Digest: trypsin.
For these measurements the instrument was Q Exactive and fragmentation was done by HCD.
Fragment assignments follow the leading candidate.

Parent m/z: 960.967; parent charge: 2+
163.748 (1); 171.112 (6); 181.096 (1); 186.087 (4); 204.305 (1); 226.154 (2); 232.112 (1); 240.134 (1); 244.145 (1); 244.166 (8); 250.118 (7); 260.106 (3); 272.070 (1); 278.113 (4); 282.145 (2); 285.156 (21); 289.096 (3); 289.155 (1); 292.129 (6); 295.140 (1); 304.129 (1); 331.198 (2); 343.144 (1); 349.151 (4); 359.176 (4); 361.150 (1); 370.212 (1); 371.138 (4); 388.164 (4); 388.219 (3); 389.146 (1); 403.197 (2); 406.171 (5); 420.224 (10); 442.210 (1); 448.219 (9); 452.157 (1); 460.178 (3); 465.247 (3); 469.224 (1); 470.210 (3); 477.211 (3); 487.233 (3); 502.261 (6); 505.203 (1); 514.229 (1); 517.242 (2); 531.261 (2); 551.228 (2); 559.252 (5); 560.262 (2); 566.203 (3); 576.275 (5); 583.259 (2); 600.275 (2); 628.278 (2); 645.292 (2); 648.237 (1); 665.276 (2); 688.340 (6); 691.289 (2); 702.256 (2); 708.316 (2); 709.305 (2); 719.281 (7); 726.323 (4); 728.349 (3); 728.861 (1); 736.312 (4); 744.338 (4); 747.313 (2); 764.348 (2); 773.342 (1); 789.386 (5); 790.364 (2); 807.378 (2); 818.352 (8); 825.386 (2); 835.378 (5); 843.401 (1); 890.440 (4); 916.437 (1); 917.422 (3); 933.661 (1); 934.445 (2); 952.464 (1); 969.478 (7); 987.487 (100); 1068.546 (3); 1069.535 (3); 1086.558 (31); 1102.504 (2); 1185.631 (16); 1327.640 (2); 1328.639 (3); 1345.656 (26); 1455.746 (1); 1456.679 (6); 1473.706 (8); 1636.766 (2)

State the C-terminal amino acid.
Lysine [K].

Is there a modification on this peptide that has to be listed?
Yes. Modification(s): carbamidomethylation on C6.

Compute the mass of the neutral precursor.
By the relation M = (m/z − 1.00728) × 2, M is 1919.919 Da.

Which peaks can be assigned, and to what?
244.17 [y2 +PK], 331.20 [y3 +S], 388.22 [y4 +G], 502.26 [y5 +N], 688.34 [y6 +W], 789.39 [y7 +T], 890.44 [y8 +T], 987.49 [y9 +P], 1086.56 [y10 +V], 1185.63 [y11 +V], 1345.66 [y12 +C[Carbamidomethyl]], 1473.71 [y13 +Q], 1636.77 [y14 +Y], 171.11 [b2 +VA], 285.16 [b3 +N], 448.22 [b4 +Y], 576.28 [b5 +Q], 736.31 [b6 +C[Carbamidomethyl]], 835.38 [b7 +V], 934.45 [b8 +V], 226.15 [y2-H2O], 370.21 [y4-H2O], 969.48 [y9-H2O], 1068.55 [y10-H2O], 1069.54 [y10-NH3], 1327.64 [y12-H2O], 1328.64 [y12-NH3], 1456.68 [y13-NH3], 728.35 [y13-H2O^2], 559.25 [b5-NH3], 719.28 [b6-NH3], 818.35 [b7-NH3], 916.44 [b8-H2O], 917.42 [b8-NH3], 420.22 [a4], 708.32 [a6], 807.38 [a7], 952.46 [p-NH3^2], 186.09 [internal AN], 232.11 [internal C[Carbamidomethyl]V-CO], 250.12 [internal NY-CO], 260.11 [internal C[Carbamidomethyl]V], 278.11 [internal NY], 289.10 [internal QC[Carbamidomethyl]], 292.13 [internal YQ], 349.15 [internal ANY], 359.18 [internal C[Carbamidomethyl]VV], 388.16 [internal QC[Carbamidomethyl]V], 406.17 [internal NYQ], 452.16 [internal YQC[Carbamidomethyl]], 477.21 [internal ANYQ], 487.23 [internal QC[Carbamidomethyl]VV], 551.23 [internal YQC[Carbamidomethyl]V], 566.20 [internal NYQC[Carbamidomethyl]], 600.28 [internal PTTWN]

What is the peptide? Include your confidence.
VANYQC[Carbamidomethyl]VVPTTWNGSPK - very high, 99%

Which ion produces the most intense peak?
mz=987.487; ion=y9; description=the last 9 residues (PTTWNGSPK), charge 1+

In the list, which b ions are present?
b2, b3, b4, b5, b6, b7 and b8.

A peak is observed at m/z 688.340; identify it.
It is y6 at m/z 688.340: the last 6 residues (WNGSPK), charge 1+.